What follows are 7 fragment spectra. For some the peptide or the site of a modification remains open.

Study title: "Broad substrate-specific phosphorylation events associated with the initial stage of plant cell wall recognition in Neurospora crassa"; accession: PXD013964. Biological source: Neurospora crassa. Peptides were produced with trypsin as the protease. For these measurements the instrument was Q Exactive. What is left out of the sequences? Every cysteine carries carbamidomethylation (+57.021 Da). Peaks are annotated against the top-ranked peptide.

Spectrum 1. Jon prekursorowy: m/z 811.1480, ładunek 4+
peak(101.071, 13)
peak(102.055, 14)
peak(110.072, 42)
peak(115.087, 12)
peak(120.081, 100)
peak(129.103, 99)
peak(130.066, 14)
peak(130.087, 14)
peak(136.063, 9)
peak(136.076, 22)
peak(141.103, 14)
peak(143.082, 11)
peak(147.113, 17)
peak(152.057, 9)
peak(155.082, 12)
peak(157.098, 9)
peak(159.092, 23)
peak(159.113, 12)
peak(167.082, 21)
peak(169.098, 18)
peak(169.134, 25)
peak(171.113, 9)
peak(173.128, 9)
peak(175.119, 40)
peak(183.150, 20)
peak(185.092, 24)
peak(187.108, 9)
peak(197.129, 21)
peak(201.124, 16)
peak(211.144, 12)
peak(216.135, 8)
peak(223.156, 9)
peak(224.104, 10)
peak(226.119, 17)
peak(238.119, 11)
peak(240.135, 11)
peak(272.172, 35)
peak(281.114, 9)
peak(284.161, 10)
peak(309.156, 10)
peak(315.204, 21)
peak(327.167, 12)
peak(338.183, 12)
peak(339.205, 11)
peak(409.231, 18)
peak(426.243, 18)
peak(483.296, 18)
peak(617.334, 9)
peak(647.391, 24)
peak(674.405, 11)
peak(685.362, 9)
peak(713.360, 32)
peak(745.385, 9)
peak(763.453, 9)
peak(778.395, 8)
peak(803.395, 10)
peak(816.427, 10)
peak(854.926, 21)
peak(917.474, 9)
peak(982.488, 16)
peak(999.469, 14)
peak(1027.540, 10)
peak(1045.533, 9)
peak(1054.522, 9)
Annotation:
y1 +R: 175.119
y2 +P: 272.172
y3 +H: 409.231
y6 +QAH: 745.385
y7 +A: 816.427
y8 +T: 917.474
y9 +H: 1054.522
y15++: 854.926
y18++ +PSA: 982.488
b2 +AA: 143.082
b3-H2O: 226.119
b4-H2O: 327.167
a2: 115.087
a3: 216.135
internal PLQ: 339.205
immonium Q: 101.071
immonium H: 110.072
Suggested sequence: AATTVLLS[+79.9663]PGAAGSPSAPLQGQMHTAQAHHPR isolated at M+1, uncertain, 50%; alternatively AATTVLLSPGAAGS[+79.9663]PSAPLQGQMHTAQAHHPR isolated at M+1, outside chance, 25%; alternatively AAT[+79.9663]TVLLSPGAAGSPSAPLQGQMHTAQAHHPR isolated at M+1, outside chance, 10%; alternatively AATT[+79.9663]VLLSPGAAGSPSAPLQGQMHTAQAHHPR isolated at M+1, outside chance, 5%

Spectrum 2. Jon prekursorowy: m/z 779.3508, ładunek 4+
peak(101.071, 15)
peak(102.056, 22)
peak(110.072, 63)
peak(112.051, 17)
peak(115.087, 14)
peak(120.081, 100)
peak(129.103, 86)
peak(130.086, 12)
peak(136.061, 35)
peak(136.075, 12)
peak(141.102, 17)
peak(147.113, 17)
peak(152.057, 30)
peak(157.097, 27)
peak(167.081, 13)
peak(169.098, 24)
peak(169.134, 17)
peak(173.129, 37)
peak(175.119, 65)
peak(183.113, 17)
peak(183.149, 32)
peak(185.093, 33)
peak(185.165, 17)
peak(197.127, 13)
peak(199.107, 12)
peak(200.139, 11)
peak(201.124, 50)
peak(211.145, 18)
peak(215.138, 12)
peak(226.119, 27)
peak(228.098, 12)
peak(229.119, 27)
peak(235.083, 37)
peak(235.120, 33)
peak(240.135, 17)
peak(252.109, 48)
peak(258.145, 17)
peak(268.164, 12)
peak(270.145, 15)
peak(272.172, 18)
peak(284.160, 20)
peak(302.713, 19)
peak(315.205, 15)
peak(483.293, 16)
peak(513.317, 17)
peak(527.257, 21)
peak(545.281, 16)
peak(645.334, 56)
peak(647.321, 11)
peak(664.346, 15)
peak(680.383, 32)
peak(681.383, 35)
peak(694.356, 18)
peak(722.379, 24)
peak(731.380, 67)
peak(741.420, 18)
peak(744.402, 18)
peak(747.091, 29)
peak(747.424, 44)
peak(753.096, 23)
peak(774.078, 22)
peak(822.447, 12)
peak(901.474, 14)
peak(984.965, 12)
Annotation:
y1 +R: 175.119
y7: 645.334
y8 +V: 744.402
b2 +IS: 201.124
b2-H2O: 183.113
b3-H3PO4: 270.145
a2: 173.129
internal PGA: 226.119
immonium Q: 101.071
immonium E: 102.056
immonium H: 110.072
immonium F: 120.081
Suggested sequence: ISS[+79.9663]AVFLPHQGPEEAEEEHSDVPGAASSR isolated at M+1, outside chance, 30%; alternatively ISSAVFLPHQGPEEAEEEHS[+79.9663]DVPGAASSR isolated at M+1, outside chance, 25%; alternatively IS[+79.9663]SAVFLPHQGPEEAEEEHSDVPGAASSR isolated at M+1, outside chance, 5%; alternatively another sequence or form, uncertain, 40%

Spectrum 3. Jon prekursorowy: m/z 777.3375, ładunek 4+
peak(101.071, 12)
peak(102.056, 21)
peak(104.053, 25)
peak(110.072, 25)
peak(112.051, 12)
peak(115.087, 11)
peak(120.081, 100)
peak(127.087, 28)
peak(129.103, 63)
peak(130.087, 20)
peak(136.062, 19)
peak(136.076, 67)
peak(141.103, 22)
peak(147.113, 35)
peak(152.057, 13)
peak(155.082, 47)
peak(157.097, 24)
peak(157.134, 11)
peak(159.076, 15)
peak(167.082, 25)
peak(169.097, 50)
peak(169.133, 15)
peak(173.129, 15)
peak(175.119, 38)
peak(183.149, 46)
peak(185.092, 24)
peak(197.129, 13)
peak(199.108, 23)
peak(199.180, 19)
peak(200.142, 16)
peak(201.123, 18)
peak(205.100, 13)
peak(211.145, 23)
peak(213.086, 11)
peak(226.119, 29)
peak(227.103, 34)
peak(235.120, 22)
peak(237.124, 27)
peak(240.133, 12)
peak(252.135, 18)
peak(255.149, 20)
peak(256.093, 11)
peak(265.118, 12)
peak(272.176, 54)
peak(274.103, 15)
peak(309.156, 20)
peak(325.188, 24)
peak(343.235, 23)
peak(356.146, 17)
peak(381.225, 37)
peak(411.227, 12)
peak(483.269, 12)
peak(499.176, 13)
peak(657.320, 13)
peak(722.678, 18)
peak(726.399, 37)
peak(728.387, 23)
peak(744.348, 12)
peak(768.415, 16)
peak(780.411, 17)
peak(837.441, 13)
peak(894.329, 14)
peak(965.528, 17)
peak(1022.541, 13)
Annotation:
y1 +K: 147.113
y3 +PH: 381.225
y6 +PFT: 726.399
y9 +PAA: 965.528
y9++: 483.269
y10 +G: 1022.541
b2 +TY: 265.118
y1-H2O: 129.103
y1-NH3: 130.087
y7-NH3: 780.411
b8-H3PO4: 894.329
a2: 237.124
internal GPA: 226.119
internal PAA: 240.133
internal SEG-H2O: 256.093
internal SEG: 274.103
internal PIN: 325.188
immonium E: 102.056
immonium M: 104.053
immonium H: 110.072
immonium F: 120.081
immonium Y: 136.076
Suggested sequence: TYAS[+79.9663]ENDMPSEGSYPINFGPAAPFTPHK isolated at M+1, uncertain, 40%; alternatively TYASENDMPSEGSY[+79.9663]PINFGPAAPFTPHK isolated at M+1, outside chance, 20%; alternatively TYASENDMPSEGS[+79.9663]YPINFGPAAPFTPHK isolated at M+1, outside chance, 10%; alternatively TYASENDMPS[+79.9663]EGSYPINFGPAAPFTPHK isolated at M+1, outside chance, 10%; alternatively another sequence or form, outside chance, 20%

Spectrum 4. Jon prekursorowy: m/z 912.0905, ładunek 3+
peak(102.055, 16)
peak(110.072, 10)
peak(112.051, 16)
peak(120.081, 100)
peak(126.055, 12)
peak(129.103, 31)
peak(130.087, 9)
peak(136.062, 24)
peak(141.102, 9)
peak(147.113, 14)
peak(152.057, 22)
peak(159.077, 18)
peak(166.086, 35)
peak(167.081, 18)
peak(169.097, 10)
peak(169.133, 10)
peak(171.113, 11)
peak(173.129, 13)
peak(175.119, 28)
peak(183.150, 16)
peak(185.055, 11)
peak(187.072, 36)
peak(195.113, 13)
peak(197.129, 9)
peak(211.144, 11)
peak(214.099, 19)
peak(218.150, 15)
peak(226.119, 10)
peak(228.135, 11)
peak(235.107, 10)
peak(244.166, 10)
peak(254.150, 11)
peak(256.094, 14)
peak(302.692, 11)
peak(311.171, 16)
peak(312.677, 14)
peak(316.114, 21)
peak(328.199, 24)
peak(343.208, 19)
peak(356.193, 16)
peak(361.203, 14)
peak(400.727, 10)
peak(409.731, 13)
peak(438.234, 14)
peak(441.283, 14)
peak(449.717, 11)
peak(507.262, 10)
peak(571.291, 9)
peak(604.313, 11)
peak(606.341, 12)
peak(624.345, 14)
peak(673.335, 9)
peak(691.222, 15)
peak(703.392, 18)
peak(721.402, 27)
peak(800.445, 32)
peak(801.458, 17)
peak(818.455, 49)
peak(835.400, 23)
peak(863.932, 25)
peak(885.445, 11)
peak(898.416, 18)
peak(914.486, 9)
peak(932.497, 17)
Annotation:
y1 +R: 175.119
y3 +PA: 343.208
y6 +PPS: 624.345
y6++: 312.677
y7 +P: 721.402
y7++: 361.203
y8 +P: 818.455
y8++: 409.731
y9 +N: 932.497
y6-H2O: 606.341
y7-H2O: 703.392
y8-H2O: 800.445
y8-H2O++: 400.727
y9-H2O: 914.486
b2-H2O: 185.055
b3-H2O: 256.094
internal VNP: 311.171
internal PPTAA: 438.234
immonium F: 120.081
Suggested sequence: DSASSFTAPS[+79.9663]PPTAASFVNPPPPSPAR isolated at M+1, outside chance, 20%; alternatively DSASSFTAPSPPTAAS[+79.9663]FVNPPPPSPAR isolated at M+1, outside chance, 15%; alternatively DS[+79.9663]ASSFTAPSPPTAASFVNPPPPSPAR isolated at M+1, outside chance, 5%; alternatively DSASSFT[+79.9663]APSPPTAASFVNPPPPSPAR isolated at M+1, outside chance, 5%; alternatively another sequence or form, uncertain, 55%

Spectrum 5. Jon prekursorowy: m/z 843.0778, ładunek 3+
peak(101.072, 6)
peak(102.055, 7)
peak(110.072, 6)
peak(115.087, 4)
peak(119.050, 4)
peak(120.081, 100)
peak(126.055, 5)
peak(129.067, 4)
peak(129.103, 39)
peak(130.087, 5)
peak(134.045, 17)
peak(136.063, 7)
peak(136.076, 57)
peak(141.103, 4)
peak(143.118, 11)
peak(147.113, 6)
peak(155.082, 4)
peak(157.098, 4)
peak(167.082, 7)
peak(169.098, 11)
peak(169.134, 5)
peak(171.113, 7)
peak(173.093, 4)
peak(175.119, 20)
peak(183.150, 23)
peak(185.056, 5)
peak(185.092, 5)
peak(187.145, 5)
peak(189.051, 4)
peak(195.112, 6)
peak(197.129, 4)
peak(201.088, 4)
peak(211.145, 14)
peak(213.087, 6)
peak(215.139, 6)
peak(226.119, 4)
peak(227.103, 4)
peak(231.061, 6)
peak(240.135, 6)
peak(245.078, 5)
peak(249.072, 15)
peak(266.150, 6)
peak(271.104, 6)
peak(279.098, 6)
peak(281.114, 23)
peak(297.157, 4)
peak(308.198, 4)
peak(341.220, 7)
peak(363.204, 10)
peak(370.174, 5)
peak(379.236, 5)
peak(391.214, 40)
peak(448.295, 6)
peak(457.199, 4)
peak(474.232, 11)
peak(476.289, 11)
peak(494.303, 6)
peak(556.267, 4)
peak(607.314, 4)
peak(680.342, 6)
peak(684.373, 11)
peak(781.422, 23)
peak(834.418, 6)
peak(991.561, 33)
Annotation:
y1 +R: 175.119
y4 +PSD: 474.232
y6 +PL: 684.373
y7 +P: 781.422
y7++: 391.214
y9 +PL: 991.561
b2-NH3: 185.056
b3-H2O: 271.104
b4-H2O: 370.174
internal PPA: 266.150
internal PLP: 308.198
internal PPPA: 363.204
internal PPAI: 379.236
internal PPPAI: 476.289
internal PPLPSD: 607.314
immonium Q: 101.072
Suggested sequence: SNSVQS[+79.9663]LPS[+79.9663]PPPAIPLPPLPSDR isolated at M+1, outside chance, 30%; alternatively SNS[+79.9663]VQSLPS[+79.9663]PPPAIPLPPLPSDR isolated at M+1, outside chance, 10%; alternatively S[+79.9663]NSVQSLPS[+79.9663]PPPAIPLPPLPSDR isolated at M+1, outside chance, 10%; alternatively another sequence or form, uncertain, 50%

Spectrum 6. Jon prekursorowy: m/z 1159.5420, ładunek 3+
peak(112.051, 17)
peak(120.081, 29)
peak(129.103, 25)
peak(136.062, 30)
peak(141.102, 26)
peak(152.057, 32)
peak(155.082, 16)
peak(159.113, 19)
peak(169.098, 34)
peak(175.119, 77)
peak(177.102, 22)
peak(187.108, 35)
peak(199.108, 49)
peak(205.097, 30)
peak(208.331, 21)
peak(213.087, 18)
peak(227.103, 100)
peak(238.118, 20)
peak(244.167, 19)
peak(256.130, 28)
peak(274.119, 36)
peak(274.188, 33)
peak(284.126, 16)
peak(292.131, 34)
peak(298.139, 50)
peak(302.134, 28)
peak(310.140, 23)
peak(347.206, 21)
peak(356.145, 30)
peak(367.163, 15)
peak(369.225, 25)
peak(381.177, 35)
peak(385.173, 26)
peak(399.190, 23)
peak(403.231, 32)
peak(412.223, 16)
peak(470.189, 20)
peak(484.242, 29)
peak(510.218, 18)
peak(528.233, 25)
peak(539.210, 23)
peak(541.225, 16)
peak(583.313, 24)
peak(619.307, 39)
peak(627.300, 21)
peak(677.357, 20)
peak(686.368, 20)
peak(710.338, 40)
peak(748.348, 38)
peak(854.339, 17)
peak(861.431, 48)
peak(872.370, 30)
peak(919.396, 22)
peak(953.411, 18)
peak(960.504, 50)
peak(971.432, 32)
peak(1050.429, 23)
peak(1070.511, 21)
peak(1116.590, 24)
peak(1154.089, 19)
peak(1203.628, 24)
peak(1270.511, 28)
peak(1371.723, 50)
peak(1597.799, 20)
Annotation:
y1 +R: 175.119
y2 +V: 274.188
y3 +E: 403.231
y5 +TD: 619.307
y6 +E: 748.348
y7 +L: 861.431
y8 +V: 960.504
y10 +GV: 1116.590
y11 +S: 1203.628
y13 +PA: 1371.723
y13++: 686.368
y15 +PE: 1597.799
b9: 872.370
b10 +V: 971.432
b11 +V: 1070.511
y13-H2O++: 677.357
y22-H3PO4++: 1154.089
b6-H2O: 539.210
b10-H2O: 953.411
internal SPA-H2O: 238.118
internal SPA: 256.130
internal EAT-H2O: 284.126
internal PEA: 298.139
internal EAT: 302.134
internal PASE: 385.173
internal PEAT: 399.190
internal PASGV: 412.223
internal PASEV: 484.242
internal PEATE: 528.233
internal PASEVV: 583.313
internal PEATEV: 627.300
Suggested sequence: EGDSPASEVVVPEATEVT[+79.9663]PEPASGVVLETDEVR isolated at M+2, favoured, 80%; alternatively EGDSPASEVVVPEAT[+79.9663]EVTPEPASGVVLETDEVR isolated at M+2, outside chance, 10%

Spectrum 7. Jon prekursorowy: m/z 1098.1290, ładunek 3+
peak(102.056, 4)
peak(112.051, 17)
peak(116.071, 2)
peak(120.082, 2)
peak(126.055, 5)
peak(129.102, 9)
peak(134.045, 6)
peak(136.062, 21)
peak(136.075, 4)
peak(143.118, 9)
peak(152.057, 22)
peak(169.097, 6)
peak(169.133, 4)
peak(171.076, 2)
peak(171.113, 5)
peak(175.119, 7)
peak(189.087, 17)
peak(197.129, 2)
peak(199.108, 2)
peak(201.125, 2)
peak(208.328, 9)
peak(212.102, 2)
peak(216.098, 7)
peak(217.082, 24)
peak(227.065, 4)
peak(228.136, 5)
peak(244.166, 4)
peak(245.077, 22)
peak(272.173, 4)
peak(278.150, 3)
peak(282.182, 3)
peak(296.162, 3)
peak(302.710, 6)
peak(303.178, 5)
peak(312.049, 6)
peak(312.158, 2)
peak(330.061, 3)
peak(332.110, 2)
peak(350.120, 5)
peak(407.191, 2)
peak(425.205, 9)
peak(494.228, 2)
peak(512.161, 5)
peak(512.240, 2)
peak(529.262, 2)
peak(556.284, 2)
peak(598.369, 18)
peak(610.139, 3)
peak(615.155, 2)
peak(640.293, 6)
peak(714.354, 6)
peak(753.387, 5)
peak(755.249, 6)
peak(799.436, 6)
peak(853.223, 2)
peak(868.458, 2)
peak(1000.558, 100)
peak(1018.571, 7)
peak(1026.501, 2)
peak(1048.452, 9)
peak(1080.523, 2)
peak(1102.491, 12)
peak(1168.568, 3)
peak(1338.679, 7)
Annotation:
y1 +D: 134.045
y3 +SE: 350.120
y10: 1102.491
b2 +GI: 171.113
b3 +G: 228.136
b8: 714.354
b12: 1026.501
b16: 1338.679
y2-H2O: 245.077
y3-H2O: 332.110
a2: 143.118
immonium E: 102.056
Suggested sequence: GIGAGDSRPGASLGAAPDS[+79.9663]DDENPPTESQLSED, favoured, 80%; alternatively GIGAGDSRPGASLGAAPDSDDENPPTES[+79.9663]QLSED, outside chance, 5%; alternatively another sequence or form, outside chance, 15%